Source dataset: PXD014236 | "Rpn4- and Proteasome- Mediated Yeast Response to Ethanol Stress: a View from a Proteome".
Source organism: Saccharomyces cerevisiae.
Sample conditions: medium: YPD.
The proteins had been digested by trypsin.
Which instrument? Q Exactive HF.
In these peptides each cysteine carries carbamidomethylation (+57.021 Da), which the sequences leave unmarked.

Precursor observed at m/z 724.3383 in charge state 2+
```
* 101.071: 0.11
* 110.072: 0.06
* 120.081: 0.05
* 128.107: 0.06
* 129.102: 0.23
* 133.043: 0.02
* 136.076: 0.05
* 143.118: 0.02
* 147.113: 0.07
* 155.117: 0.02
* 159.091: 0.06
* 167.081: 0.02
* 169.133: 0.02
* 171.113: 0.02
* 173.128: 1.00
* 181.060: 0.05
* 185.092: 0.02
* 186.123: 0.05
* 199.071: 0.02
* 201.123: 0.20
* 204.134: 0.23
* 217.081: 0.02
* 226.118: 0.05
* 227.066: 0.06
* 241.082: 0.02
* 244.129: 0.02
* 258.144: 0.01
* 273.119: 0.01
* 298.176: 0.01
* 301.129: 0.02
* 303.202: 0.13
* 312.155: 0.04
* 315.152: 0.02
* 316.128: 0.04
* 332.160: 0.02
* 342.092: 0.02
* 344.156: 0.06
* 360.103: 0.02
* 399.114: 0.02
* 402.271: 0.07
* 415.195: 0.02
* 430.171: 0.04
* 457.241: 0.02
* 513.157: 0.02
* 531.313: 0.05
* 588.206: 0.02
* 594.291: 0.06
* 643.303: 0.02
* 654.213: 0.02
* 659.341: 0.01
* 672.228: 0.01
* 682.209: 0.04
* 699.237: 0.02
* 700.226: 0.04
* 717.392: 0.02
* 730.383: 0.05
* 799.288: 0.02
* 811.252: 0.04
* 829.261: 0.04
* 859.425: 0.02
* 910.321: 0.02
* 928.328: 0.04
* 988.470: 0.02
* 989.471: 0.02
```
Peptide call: TVEDGDNWEVVGK
Est. probability: 0.99
Could also be: none in contention
Modified residues: none
Formula: C62H94N16O24
Bond coverage: 7 of 12
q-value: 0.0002
Species: Saccharomyces cerevisiae
Termini: one end was not made by the enzyme
Stretches of unproven order: T1-V2, E3-N7
Ions assigned: 129.102 y1-H2O, 147.113 y1, 159.091 W immonium, 173.128 a2, 186.123 y2-H2O, 201.123 b2, 204.134 y2, 301.129 internal NW, 303.202 y3, 312.155 b3-H2O, 316.128 internal WE, 402.271 y4, 415.195 internal WEV, 430.171 internal NWE, 531.313 y5, 717.392 y6